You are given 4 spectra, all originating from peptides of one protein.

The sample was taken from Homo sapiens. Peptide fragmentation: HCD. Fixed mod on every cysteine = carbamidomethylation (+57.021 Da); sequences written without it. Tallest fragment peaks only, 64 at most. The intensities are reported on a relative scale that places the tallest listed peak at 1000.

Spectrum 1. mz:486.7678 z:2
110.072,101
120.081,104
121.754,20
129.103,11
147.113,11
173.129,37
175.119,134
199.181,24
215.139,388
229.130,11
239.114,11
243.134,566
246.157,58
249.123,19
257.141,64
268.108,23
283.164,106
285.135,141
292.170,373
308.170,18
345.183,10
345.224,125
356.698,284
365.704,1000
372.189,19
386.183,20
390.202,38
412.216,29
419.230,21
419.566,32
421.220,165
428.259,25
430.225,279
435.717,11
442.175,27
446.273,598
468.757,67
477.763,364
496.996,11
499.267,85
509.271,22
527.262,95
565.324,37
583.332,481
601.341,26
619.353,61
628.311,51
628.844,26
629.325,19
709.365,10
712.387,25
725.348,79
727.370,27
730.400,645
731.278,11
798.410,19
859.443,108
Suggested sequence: LEFHTVAR, firm
Peak assignments:
110.072,101 H immonium
120.081,104 F immonium
121.754,20 n/a
129.103,11 n/a
147.113,11 n/a
173.129,37 n/a
175.119,134 y1
199.181,24 n/a
215.139,388 a2
229.130,11 y2-NH3
239.114,11 int. HT
243.134,566 b2
246.157,58 y2
249.123,19 n/a
257.141,64 int. FH-CO
268.108,23 n/a
283.164,106 y5-H2O++
285.135,141 int. FH
292.170,373 y5++
308.170,18 n/a
345.183,10 n/a
345.224,125 y3
356.698,284 y6-H2O++
365.704,1000 y6++
372.189,19 b3-H2O
386.183,20 int. FHT
390.202,38 b3
412.216,29 n/a
419.230,21 n/a
419.566,32 n/a
421.220,165 y7-H2O++
428.259,25 y4-H2O
430.225,279 y7++
435.717,11 n/a
442.175,27 n/a
446.273,598 y4
468.757,67 n/a
477.763,364 parent-H2O++
496.996,11 n/a
499.267,85 a4
509.271,22 n/a
527.262,95 b4
565.324,37 y5-H2O
583.332,481 y5
601.341,26 n/a
619.353,61 n/a
628.311,51 b5
628.844,26 n/a
629.325,19 n/a
709.365,10 b6-H2O
712.387,25 y6-H2O
725.348,79 n/a
727.370,27 n/a
730.400,645 y6
731.278,11 n/a
798.410,19 b7
859.443,108 y7

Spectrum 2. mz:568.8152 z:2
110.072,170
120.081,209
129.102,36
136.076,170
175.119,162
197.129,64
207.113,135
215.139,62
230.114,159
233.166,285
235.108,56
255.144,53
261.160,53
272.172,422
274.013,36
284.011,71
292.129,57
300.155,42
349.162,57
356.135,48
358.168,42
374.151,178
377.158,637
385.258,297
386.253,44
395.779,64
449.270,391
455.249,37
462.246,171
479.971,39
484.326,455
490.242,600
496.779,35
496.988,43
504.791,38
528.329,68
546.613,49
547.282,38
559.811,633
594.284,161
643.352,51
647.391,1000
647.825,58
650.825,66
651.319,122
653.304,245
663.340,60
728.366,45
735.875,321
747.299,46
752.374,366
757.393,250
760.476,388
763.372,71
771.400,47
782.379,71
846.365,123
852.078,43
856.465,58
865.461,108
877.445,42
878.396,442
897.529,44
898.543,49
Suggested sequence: [Gln->pyro-Glu]-QQHLYVIPR, firm
Peak assignments:
110.072,170 H immonium
120.081,209 n/a
129.102,36 n/a
136.076,170 Y immonium
175.119,162 y1
197.129,64 n/a
207.113,135 n/a
215.139,62 n/a
230.114,159 n/a
233.166,285 n/a
235.108,56 n/a
255.144,53 y2-NH3
261.160,53 n/a
272.172,422 y2
274.013,36 n/a
284.011,71 n/a
292.129,57 n/a
300.155,42 n/a
349.162,57 a3
356.135,48 n/a
358.168,42 n/a
374.151,178 n/a
377.158,637 b3
385.258,297 y3
386.253,44 n/a
395.779,64 n/a
449.270,391 y7++
455.249,37 n/a
462.246,171 a4
479.971,39 n/a
484.326,455 y4
490.242,600 b4
496.779,35 n/a
496.988,43 n/a
504.791,38 y8-NH3++
528.329,68 n/a
546.613,49 n/a
547.282,38 n/a
559.811,633 parent-H2O++
594.284,161 n/a
643.352,51 n/a
647.391,1000 y5
647.825,58 n/a
650.825,66 n/a
651.319,122 n/a
653.304,245 b5
663.340,60 n/a
728.366,45 n/a
735.875,321 n/a
747.299,46 n/a
752.374,366 b6
757.393,250 n/a
760.476,388 y6
763.372,71 n/a
771.400,47 n/a
782.379,71 n/a
846.365,123 n/a
852.078,43 n/a
856.465,58 n/a
865.461,108 b7
877.445,42 n/a
878.396,442 n/a
897.529,44 y7
898.543,49 n/a

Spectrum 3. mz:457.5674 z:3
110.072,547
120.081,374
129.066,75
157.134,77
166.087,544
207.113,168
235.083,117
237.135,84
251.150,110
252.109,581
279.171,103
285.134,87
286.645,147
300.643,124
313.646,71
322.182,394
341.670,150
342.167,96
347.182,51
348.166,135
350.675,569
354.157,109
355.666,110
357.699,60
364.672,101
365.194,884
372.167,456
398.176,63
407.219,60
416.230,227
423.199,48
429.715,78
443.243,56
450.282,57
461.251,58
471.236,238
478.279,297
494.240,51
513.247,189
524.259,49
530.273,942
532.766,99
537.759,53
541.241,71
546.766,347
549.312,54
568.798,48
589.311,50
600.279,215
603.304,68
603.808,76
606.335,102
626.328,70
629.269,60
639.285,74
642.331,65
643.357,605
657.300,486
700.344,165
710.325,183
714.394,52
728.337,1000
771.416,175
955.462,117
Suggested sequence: SFHVEGALNHIF, firm
Peak assignments:
110.072,547 H immonium
120.081,374 F immonium
129.066,75 int. GA
157.134,77 n/a
166.087,544 y1
207.113,168 a2
235.083,117 n/a
237.135,84 int. HV
251.150,110 int. HI
252.109,581 int. NH
279.171,103 y2
285.134,87 int. FH
286.645,147 n/a
300.643,124 b5++
313.646,71 n/a
322.182,394 y5++
341.670,150 n/a
342.167,96 n/a
347.182,51 n/a
348.166,135 n/a
350.675,569 n/a
354.157,109 b3-H2O
355.666,110 b7-H2O++
357.699,60 y6++
364.672,101 b7++
365.194,884 int. LNH
372.167,456 b3
398.176,63 n/a
407.219,60 n/a
416.230,227 y3
423.199,48 int. HVEG
429.715,78 n/a
443.243,56 a4
450.282,57 n/a
461.251,58 n/a
471.236,238 b4
478.279,297 int. LNHI
494.240,51 n/a
513.247,189 y4-NH3
524.259,49 n/a
530.273,942 y4
532.766,99 n/a
537.759,53 b10-H2O++
541.241,71 n/a
546.766,347 b10++
549.312,54 n/a
568.798,48 y10++
589.311,50 n/a
600.279,215 b5
603.304,68 b11++
603.808,76 b11++ 13C
606.335,102 n/a
626.328,70 y5-NH3
629.269,60 n/a
639.285,74 b6-H2O
642.331,65 y11++
643.357,605 y5
657.300,486 b6
700.344,165 a7
710.325,183 b7-H2O
714.394,52 y6
728.337,1000 b7
771.416,175 y7
955.462,117 b9

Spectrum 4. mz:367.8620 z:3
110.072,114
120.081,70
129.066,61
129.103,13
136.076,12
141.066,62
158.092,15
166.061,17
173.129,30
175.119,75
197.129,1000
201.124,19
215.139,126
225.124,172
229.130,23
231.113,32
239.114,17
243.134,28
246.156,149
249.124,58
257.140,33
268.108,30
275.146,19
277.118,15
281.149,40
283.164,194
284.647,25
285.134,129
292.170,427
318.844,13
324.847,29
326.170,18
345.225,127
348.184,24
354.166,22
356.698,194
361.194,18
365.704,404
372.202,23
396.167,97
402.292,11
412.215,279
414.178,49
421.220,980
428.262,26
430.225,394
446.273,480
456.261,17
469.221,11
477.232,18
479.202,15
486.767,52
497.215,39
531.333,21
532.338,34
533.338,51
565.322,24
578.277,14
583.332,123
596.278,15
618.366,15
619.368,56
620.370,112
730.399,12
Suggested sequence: ELEFHTVAR, firm
Peak assignments:
110.072,114 H immonium
120.081,70 F immonium
129.066,61 n/a
129.103,13 n/a
136.076,12 n/a
141.066,62 n/a
158.092,15 y1-NH3
166.061,17 n/a
173.129,30 int. TV-CO
175.119,75 y1
197.129,1000 n/a
201.124,19 int. TV
215.139,126 a2
225.124,172 b2-H2O
229.130,23 y2-NH3
231.113,32 n/a
239.114,17 int. HT
243.134,28 b2
246.156,149 y2
249.124,58 int. EF-CO
257.140,33 int. FH-CO
268.108,30 n/a
275.146,19 n/a
277.118,15 int. EF
281.149,40 n/a
283.164,194 y5-H2O++
284.647,25 n/a
285.134,129 int. FH
292.170,427 y5++
318.844,13 n/a
324.847,29 y8+++
326.170,18 n/a
345.225,127 y3
348.184,24 n/a
354.166,22 b3-H2O
356.698,194 y6-H2O++
361.194,18 n/a
365.704,404 y6++
372.202,23 n/a
396.167,97 int. EFH-H2O
402.292,11 n/a
412.215,279 n/a
414.178,49 int. EFH
421.220,980 y7-H2O++
428.262,26 y4-H2O
430.225,394 y7++
446.273,480 y4
456.261,17 n/a
469.221,11 n/a
477.232,18 n/a
479.202,15 n/a
486.767,52 y8++
497.215,39 n/a
531.333,21 n/a
532.338,34 n/a
533.338,51 n/a
565.322,24 y5-H2O
578.277,14 n/a
583.332,123 y5
596.278,15 n/a
618.366,15 n/a
619.368,56 n/a
620.370,112 n/a
730.399,12 y6

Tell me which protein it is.
Ferredoxin-fold anticodon-binding domain-containing protein 1 (FDXACB1, Q9BRP7).

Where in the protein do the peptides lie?
SFHVEGALNHIF (183-194), ELEFHTVAR (552-560), LEFHTVAR (553-560), QQHLYVIPR (616-624).

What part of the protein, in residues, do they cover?
Residue count: 30 covered of 624 total (5%).